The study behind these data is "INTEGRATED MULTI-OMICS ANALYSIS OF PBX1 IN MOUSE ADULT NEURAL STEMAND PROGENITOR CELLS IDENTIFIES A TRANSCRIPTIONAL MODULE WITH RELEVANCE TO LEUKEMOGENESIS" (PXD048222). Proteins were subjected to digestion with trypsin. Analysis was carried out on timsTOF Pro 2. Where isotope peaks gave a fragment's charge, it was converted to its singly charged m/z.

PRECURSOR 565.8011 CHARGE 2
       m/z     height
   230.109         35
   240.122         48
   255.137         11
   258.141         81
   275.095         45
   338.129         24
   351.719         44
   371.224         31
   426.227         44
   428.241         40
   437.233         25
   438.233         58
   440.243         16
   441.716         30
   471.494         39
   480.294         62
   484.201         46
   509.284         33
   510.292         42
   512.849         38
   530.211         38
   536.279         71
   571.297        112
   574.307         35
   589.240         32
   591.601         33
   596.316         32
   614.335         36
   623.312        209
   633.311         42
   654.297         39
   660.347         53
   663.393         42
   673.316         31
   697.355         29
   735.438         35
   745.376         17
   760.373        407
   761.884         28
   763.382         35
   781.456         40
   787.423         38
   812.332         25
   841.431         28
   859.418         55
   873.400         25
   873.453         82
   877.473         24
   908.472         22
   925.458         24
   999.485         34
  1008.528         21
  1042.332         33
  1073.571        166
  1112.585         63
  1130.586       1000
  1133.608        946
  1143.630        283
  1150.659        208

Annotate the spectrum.
536.279: y4, 623.312: y5, 760.373: y6, 873.453: y7, 437.233: y7^2, 1073.571: y9, 258.141: b3, 371.224: b4, 859.418: b8, 841.431: b8-H2O, 1130.586: parent

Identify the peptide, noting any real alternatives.
GSLLHSYTPR
Conf.: 0.99

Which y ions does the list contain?
y4, y5, y6, y7 and y9.

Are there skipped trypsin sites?
No missed sites.

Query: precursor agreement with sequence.
Calculation gives m/z 565.8013, hence an error of -0.3 ppm.